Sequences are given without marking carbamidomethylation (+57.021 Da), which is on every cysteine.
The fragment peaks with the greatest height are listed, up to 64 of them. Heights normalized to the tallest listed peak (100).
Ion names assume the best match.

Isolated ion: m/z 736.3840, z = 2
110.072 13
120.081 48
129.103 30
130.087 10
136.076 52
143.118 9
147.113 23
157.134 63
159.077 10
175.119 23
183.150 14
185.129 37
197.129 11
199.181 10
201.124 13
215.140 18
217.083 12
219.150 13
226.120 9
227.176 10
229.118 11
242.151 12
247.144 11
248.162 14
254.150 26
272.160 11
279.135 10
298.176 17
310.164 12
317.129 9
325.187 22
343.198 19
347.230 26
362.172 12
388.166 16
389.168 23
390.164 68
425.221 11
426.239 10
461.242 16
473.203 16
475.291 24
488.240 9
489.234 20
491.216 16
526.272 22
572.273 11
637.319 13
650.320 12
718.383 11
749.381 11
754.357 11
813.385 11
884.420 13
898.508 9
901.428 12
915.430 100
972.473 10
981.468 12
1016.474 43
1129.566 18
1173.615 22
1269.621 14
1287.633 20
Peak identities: 147.113: y1 +K, 425.221: y3 +FM, 526.272: y4 +T, 915.430: y7 +PYE, 1016.474: y8 +T, 1129.566: y9 +L, 1287.633: y11 +GT, 185.129: b2 +AL, 242.151: b3 +G, 343.198: b4 +T, 129.103: y1-18, 130.087: y1-17, 1269.621: y11-18, 325.187: b4-18, 157.134: a2, 159.077: internal-GT, 197.129: internal-TL-18, 215.140: internal-TL, 254.150: internal-LGT-18, 272.160: internal-LGT, 362.172: internal-TPY, 390.164: internal-PYE, 491.216: internal-TPYE, 120.081: Imm-F, 136.076: Imm-Y
Possible sequences:
#1 ALGTLTPYETFMK (0.99)
PTMs: none
Molecular formula: C68H106N14O20S
Calculated monoisotopic mass: 1470.7429 Da
Protein: Trehalase (SMACR_04377, A0A8S8ZK28)
Location: 718-730
Organism: Sordaria macrospora
Measured neutral mass: 1470.753 Da

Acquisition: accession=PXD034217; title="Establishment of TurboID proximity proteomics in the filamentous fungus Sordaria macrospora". Taxonomy: Sordaria macrospora. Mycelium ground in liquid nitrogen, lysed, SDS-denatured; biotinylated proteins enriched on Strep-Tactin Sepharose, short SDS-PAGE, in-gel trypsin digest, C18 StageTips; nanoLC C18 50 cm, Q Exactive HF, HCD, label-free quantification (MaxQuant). Sample conditions: material: mycelium; medium: Sordaria Westergaard's medium with 50 nM biotin and 40 mg/L arginine; time: 4 days growth; treatment: biotin boost 10 µM, 30 min; extract: biotin affinity purification (Strep-Tactin). For digestion, trypsin was used. The experiment used Q Exactive HF as its mass spectrometer. These are deconvoluted peaks, so an ion of higher charge, the precursor included, can appear at its 1+ m/z.